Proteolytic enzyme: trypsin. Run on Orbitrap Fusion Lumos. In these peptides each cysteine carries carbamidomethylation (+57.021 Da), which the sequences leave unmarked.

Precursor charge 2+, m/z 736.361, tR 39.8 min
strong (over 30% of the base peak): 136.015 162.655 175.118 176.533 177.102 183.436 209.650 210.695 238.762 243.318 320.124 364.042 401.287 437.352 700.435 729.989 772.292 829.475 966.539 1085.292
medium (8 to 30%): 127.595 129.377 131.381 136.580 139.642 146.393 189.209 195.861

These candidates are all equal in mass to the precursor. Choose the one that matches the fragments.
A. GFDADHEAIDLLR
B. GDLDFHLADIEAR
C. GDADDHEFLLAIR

It is A, GFDADHEAIDLLR.

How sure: 99%
Identified fragments: y1 = 175.12 | a2 = 177.10 | b3 = 320.12 | y3 = 401.29 | y6 = 700.44 | b7 = 772.29 | y7 = 829.48 | y8 = 966.54